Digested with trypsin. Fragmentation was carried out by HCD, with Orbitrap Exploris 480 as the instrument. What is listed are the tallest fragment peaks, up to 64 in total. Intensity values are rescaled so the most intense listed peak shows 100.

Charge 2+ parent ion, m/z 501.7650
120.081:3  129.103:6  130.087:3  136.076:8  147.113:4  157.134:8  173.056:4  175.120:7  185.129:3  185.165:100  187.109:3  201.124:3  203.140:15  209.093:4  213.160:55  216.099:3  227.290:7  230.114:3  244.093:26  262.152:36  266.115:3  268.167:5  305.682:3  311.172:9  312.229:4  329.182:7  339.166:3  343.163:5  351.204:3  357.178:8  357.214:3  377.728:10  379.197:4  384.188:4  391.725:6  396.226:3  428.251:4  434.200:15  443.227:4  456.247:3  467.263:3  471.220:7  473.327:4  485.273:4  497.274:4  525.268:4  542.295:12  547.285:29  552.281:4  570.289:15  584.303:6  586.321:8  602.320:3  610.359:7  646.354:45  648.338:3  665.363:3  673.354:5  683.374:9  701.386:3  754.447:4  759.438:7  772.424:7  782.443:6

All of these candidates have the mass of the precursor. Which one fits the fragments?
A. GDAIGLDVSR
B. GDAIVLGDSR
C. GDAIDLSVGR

B, GDAIVLGDSR. b and y ion matches: 7 for A, 10 for B and 6 for C.

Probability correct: 99%
Assigned peaks: 646.354 (y6) | 262.152 (y2) | 547.285 (y5) | 244.093 (b3) | 434.200 (y4) | 357.178 (b4) | 175.120 (y1) | 329.182 (a4) | 759.438 (y7) | 428.251 (a5) | 173.056 (b2) | 339.166 (b4-H2O) | 456.247 (b5) | 216.099 (a3)